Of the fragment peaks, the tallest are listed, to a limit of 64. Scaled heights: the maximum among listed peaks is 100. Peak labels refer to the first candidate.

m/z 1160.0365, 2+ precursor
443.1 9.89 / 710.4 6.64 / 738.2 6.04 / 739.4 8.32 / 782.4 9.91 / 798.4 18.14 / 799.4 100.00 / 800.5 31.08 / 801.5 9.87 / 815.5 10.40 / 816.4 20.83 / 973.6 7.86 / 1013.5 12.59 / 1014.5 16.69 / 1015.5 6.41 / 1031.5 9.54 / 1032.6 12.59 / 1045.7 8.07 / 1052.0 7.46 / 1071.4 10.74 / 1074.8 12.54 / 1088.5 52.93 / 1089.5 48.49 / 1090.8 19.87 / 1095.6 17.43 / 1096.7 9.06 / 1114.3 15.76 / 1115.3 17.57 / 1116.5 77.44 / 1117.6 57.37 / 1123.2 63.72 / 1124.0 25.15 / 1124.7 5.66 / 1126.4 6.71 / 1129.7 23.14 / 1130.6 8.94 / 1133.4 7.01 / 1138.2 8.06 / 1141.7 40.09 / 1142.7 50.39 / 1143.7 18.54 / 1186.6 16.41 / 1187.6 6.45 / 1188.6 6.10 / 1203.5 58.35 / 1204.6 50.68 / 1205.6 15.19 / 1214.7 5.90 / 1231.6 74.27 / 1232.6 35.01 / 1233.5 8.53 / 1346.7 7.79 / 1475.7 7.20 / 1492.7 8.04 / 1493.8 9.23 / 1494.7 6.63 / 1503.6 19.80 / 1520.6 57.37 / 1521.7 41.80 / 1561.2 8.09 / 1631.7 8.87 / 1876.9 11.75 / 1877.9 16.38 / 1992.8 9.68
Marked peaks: y7 = 799.4 | y10 = 1116.5 | y11 = 1231.6 | y12 = 1346.7 | y13 = 1493.8 | y16 = 1876.9 | y18(2+) = 1074.8 | b3 = 443.1 | b7 = 973.6 | b8 = 1088.5 | b9 = 1203.5 | b12 = 1520.6 | y7-NH3 = 782.4 | y11-NH3 = 1214.7 | y13-H2O = 1475.7 | y13-H2O(2+) = 738.2 | b8-NH3 = 1071.4 | b9-NH3 = 1186.6 | b12-NH3 = 1503.6 | a6 = 798.4 | y7 13C = 800.5 | y10 13C = 1117.6 | b9-NH3 13C = 1187.6 | b9 13C = 1204.6 | y11 13C = 1232.6 | y13 13C = 1494.7 | b12 13C = 1521.7 | y16 13C = 1877.9
Proposed peptide: [+57.0215]-NRDFVHFDDTSEPPTETVR
Posterior probability: 0.50
Lower-ranked matches: NRD[+57.0215]FVHFDDTSEPPTETVR 0.20; NRDFVH[+57.0215]FDDTSEPPTETVR 0.05; something unlisted 0.25
Too few site-determining ions to place the modification firmly.
Neutral mass: 2318.058 Da

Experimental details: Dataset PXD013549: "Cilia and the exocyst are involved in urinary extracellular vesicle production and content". Source organism: Canis lupus familiaris. Recorded for this sample: strain: MDCK; material: extracellular vesicles from conditioned medium; medium: MEM with 5% exosome-depleted FBS; extract: ultracentrifugation pellet, tryptic digest. Proteolysis: trypsin. Acquisition was done on LTQ Orbitrap Elite. Fragment tolerance: 0.5 m/z.